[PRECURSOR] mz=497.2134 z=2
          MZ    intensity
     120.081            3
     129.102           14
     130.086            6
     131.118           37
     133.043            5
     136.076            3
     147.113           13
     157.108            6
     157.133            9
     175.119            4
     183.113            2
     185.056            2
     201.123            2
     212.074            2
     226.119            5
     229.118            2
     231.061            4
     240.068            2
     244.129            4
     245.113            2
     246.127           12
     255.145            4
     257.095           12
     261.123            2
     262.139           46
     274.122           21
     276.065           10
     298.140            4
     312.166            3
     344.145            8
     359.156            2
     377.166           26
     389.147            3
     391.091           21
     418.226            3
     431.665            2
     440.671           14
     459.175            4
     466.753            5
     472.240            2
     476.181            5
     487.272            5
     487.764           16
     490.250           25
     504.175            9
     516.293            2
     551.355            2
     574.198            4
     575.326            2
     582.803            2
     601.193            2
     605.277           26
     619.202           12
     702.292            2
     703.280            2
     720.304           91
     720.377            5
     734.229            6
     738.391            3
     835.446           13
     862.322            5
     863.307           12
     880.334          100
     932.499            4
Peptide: LC[Carbamidomethyl]DDLDDK
Estimated probability: 0.99
Mods: carbamidomethylation on C2
Precursor error: +0.2 ppm
Intensity explained: 73%
Cleavages seen: 7 of 7
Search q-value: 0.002
Source protein: pH-regulated antigen PRA1 (PRA1, P87020)
Protein positions: 114-121
Peptide ends: one end was not made by the enzyme
Residues whose order the peaks leave open: none
Annotation:
129.102 y1-H2O
130.086 y1-NH3
133.043 immonium C(cam)
147.113 y1
201.123 int DL-CO
229.118 int DL
231.061 int DD
244.129 y2-H2O
245.113 y2-NH3
246.127 a2
262.139 y2
274.122 b2
276.065 int C[Carbamidomethyl]D
344.145 int DDL
359.156 y3-H2O
377.166 y3
389.147 b3
391.091 int C[Carbamidomethyl]DD
431.665 y7-H2O 2+
440.671 y7 2+
459.175 int DDLD
472.240 y4-H2O
476.181 a4
490.250 y4
504.175 b4
605.277 y5
702.292 y6-H2O
703.280 y6-NH3
720.304 y6
862.322 y7-H2O
863.307 y7-NH3
880.334 y7

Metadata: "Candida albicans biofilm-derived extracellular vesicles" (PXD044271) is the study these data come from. Organism: Candida albicans. Proteins were subjected to digestion with trypsin. The instrument in this experiment was Q Exactive HF.